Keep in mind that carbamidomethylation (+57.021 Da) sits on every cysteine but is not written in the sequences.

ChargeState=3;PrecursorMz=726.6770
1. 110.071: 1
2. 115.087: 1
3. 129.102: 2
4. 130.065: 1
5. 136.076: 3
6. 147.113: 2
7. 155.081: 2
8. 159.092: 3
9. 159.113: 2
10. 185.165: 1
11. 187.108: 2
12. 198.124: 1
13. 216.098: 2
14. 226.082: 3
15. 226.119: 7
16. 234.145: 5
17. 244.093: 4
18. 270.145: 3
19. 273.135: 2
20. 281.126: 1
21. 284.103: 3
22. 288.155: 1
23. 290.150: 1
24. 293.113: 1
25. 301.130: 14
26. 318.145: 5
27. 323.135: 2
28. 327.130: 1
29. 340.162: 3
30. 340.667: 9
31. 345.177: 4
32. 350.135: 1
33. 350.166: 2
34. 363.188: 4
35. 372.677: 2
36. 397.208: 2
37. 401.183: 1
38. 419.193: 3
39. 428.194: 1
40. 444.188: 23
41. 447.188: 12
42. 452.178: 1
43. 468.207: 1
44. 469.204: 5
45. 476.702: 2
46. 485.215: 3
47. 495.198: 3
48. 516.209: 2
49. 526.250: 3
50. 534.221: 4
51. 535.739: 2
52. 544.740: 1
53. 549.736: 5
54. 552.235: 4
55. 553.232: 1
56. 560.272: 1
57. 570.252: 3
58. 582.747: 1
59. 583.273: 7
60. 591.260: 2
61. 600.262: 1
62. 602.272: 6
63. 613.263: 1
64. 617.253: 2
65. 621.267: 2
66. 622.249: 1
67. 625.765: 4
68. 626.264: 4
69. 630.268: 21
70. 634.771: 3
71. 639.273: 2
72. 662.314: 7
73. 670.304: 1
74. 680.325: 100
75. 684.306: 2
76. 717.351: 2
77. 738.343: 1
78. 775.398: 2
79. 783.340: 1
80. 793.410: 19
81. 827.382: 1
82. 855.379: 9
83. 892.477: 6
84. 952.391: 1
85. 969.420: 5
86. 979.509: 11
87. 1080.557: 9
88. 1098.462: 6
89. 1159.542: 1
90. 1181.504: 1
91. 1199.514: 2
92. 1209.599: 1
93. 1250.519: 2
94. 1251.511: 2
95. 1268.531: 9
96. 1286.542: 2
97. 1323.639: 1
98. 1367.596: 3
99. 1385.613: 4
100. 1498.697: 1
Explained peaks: 147.113: y1, 234.145: y2, 363.188: y3, 526.250: y4, 583.273: y5, 680.325: y6, 340.667: y6^2, 793.410: y7, 397.208: y7^2, 301.130: b2, 1385.613: b11, 1498.697: b12, 129.102: y1-H2O, 345.177: y3-H2O, 662.314: y6-H2O, 775.398: y7-H2O, 469.204: b7-H2O^2, 534.221: b8-NH3^2, 1367.596: b11-H2O, 684.306: b11-H2O^2, 273.135: a2, 155.081: internal PG, 198.124: internal PQ-CO, 216.098: internal NE-CO, 226.082: internal NE-H2O, 226.119: internal PQ, 244.093: internal NE, 293.113: internal YE, 318.145: internal PGY, 340.162: internal PQN, 350.135: internal GYE, 447.188: internal PGYE, 570.252: internal PQNET, 110.071: immonium H, 136.076: immonium Y, 159.092: immonium W
Candidates:
  YHEWPQNETSLIPGYESK | strong
Mods: none
Chemical formula: C99H140N24O32
Calculated mass: 2177.0065 Da
Error: +1.2 ppm
Precursor neutral mass: 2177.009 Da
Residues whose order the peaks leave open: Y1-H2, E3-L11

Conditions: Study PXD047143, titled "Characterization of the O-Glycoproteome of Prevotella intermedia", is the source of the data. Sample origin: Prevotella intermedia ATCC 25611 = DSM 20706. Sample details: strain: ATCC 25611. Cleavage enzyme: trypsin. The experiment used Orbitrap Fusion Lumos as its mass spectrometer.